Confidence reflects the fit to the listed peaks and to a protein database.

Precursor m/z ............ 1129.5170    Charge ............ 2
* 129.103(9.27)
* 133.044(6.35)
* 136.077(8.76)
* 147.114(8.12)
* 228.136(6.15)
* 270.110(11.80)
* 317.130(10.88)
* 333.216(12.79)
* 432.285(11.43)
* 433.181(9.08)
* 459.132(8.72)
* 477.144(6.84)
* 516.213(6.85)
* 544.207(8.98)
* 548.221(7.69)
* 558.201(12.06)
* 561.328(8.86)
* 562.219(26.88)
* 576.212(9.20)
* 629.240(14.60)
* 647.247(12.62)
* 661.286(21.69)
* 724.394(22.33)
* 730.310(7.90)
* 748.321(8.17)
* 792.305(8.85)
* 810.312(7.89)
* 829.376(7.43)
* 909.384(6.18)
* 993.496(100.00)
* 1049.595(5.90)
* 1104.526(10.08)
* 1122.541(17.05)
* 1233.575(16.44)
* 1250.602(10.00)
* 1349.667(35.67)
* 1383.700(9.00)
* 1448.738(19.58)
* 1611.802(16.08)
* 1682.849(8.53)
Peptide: DGSC[Carbamidomethyl]GVAYVVQEPGDYEVSVK
Chance of being right: 99%
Modifications: carbamidomethylation on C4 | Chemical formula: C97H148N24O36S | Monoisotopic mass: 2257.0209 Da | Error: -0.6 ppm | Bond coverage: 13 of 20 | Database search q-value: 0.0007 | Measured neutral mass: 2257.019 Da | Order not shown by the fragments: D1-G5, P13-D15, S19-V20
Peak assignments: y1-H2O (129.103); imm(C(cam)) (133.044); imm(Y) (136.077); y1 (147.114); int VQ (228.136); int PGD (270.110); int C[Carbamidomethyl]GV (317.130); y3 (333.216); y4 (432.285); b5-H2O (459.132); b5 (477.144); a6 (548.221); b6-H2O (558.201); y5 (561.328); int PGDYE (562.219); b6 (576.212); b7-H2O (629.240); b7 (647.247); int PGDYEV (661.286); y6 (724.394); b8-H2O (792.305); b8 (810.312); b9 (909.384); y9 (993.496); y10-H2O (1104.526); y10 (1122.541); y11-NH3 (1233.575); y11 (1250.602); y12 (1349.667); y13 (1448.738); y14 (1611.802); y15 (1682.849)

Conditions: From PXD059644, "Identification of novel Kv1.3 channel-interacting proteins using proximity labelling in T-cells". Organism of origin: Homo sapiens. Proximity-labelling proteomics to find proteins interacting with the Kv1.3 potassium channel in Jurkat T cells. TurboID was fused to the N or C terminus of Kv1.3, or to a C-terminal fusion lacking the PDZ-binding motif, and stably expressed. Biotinylated proteins (streptavidin pull-down) and whole-cell proteomes were compared with untransduced control cells (n=3 per group). Sample details: strain: Jurkat clone E6-1; material: cells; medium: RPMI-1640 with 10% FBS. Proteolysis was carried out with trypsin. Run on Q Exactive. Note that fragments of known charge are reported as if singly charged.